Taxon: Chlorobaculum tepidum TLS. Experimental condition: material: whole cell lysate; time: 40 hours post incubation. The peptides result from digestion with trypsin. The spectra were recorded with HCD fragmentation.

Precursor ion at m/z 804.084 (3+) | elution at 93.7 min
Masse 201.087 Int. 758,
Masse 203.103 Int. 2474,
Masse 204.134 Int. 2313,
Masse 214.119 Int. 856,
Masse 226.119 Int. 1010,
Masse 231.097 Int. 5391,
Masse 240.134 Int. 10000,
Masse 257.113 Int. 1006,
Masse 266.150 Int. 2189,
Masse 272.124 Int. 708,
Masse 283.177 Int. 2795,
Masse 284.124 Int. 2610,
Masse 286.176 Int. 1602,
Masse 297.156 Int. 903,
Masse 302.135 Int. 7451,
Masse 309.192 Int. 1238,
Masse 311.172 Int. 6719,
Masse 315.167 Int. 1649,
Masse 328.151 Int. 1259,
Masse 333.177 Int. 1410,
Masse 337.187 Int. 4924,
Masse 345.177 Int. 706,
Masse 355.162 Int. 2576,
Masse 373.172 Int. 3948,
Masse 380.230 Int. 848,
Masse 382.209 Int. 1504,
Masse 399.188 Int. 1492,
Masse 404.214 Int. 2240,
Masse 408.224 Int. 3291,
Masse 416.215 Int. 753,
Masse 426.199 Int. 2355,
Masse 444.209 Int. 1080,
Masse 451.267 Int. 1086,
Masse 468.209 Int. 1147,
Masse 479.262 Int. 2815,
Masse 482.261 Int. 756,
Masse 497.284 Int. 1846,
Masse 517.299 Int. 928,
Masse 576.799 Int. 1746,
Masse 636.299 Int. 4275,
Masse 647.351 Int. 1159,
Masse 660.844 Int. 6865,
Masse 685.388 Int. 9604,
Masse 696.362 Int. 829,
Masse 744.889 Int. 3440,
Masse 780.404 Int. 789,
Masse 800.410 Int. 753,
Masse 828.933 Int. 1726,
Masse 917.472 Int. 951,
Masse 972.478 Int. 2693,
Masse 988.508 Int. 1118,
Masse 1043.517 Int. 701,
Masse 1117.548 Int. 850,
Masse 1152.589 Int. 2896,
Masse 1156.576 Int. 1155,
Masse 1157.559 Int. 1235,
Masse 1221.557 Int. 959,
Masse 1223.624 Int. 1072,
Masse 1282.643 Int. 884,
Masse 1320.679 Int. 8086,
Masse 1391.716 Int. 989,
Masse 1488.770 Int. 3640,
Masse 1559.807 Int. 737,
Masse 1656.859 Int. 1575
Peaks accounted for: 204.134 = y2+, 333.177 = y3+, 404.214 = y4+, 517.299 = y5+, 685.388 = y7+, 800.410 = y8+, 1152.589 = y12+, 576.799 = y12++, 1223.624 = y13+, 1320.679 = y14+, 660.844 = y14++, 1391.716 = y15+, 696.362 = y15++, 1488.770 = y16+, 744.889 = y16++, 1559.807 = y17+, 780.404 = y17++, 1656.859 = y18+, 828.933 = y18++, 231.097 = b2+, 302.135 = b3+, 373.172 = b4+, 444.209 = b5+, 315.167 = y3-H2O+, 284.124 = b3-H2O+, 355.162 = b4-H2O+, 426.199 = b5-H2O+, 203.103 = a2+, 345.177 = a4+, 416.215 = a5+, 201.087 = EA internal, 214.119 = AAA internal, 226.119 = AAT(-h2o) internal, 240.134 = AAP internal, 266.150 = PAP internal, 272.124 = EAA internal, 311.172 = AAAP internal, 337.187 = APAP internal, 408.224 = PAAAP internal, 479.262 = PAAAPA internal, 482.261 = PALAE internal
Peptide call: TEAAAPAAAPAPAPAAT(-h2o)PTDPALAEGK
ID confidence: 0.40
Could also be: TEAAAPAAAPAPAPAATPT(-h2o)DPALAEGK, 0.40; TEAAAPAAAPAPAPAATPTD(-h2o)PALAEGK, 0.05